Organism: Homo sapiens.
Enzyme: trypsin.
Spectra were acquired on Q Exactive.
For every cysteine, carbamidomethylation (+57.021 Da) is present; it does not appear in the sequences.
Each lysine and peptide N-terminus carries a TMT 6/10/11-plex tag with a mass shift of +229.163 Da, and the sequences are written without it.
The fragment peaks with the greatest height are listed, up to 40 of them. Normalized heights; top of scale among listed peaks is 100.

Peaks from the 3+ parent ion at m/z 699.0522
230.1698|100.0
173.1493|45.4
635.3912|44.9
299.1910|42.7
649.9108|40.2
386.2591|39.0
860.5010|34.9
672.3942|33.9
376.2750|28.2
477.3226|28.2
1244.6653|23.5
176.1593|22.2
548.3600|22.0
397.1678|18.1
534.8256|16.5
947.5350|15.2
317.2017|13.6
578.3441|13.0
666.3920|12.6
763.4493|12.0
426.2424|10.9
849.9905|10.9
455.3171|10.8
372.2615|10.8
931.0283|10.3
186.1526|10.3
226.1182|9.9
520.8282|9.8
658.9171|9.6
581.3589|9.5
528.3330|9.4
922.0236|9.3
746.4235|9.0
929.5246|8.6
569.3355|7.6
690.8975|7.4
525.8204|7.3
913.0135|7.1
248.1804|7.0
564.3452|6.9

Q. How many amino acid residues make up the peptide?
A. 13 residues in total.

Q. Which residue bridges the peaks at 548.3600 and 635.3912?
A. The spacing of 87.0312 matches serine (S), whose residue mass is 87.0320.

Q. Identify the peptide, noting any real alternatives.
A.
  S[+79.9663]PKPAESPQSATK (99%)

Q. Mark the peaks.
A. 230.1698 -> tag ion; 376.2750 -> y(1); 397.1678 -> b(1); 426.2424 -> b(3)++; 477.3226 -> y(2); 525.8204 -> b(6)-H3PO4++; 548.3600 -> y(3); 569.3355 -> b(7)-H3PO4++; 635.3912 -> y(4); 666.3920 -> precursor-H3PO4+++; 746.4235 -> y(5)-NH3; 763.4493 -> y(5); 849.9905 -> y(12)++; 860.5010 -> y(6); 929.5246 -> y(7)-H2O; 947.5350 -> y(7); 1244.6653 -> y(10)

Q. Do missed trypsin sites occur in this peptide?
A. No missed sites.

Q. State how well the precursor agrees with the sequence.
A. The calculated m/z is 699.0516, so the error is +0.8 ppm.